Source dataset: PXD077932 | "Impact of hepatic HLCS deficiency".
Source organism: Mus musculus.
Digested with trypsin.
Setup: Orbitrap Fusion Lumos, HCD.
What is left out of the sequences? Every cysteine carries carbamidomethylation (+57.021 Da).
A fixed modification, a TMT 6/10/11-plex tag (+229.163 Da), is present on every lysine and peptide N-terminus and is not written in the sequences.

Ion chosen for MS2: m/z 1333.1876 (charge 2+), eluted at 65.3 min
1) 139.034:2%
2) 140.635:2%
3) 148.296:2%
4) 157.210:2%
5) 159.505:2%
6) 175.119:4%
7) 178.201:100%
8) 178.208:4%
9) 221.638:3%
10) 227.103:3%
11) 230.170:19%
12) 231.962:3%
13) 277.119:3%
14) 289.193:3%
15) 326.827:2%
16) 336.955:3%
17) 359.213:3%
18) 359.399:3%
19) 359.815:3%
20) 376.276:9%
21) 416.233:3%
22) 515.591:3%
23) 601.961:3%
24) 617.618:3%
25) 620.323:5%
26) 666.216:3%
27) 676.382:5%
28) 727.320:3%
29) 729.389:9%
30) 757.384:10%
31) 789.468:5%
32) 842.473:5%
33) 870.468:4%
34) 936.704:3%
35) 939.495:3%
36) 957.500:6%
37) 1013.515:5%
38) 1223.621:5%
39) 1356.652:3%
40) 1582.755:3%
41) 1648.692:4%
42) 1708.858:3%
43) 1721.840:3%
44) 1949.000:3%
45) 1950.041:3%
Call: EGFGHLSPTGTTEFWLGNEK
ID confidence: good
Alternative assignments: none in contention
Formula: C116[13C]8H183N27[15N]2O36
Calculated mass: 2664.3590 Da
Matched intensity: 31%
Bond coverage: 9 of 19
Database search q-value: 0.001
Species: Mus musculus
Precursor neutral mass: 2664.361 Da
Ion assignments: [(230.170, "cleaved tag"), (359.213, "b1"), (376.276, "y1"), (416.233, "b2"), (620.323, "b4"), (676.382, "y4"), (729.389, "a5"), (757.384, "b5"), (789.468, "y5"), (842.473, "a6"), (870.468, "b6"), (939.495, "b7-H2O"), (957.500, "b7")]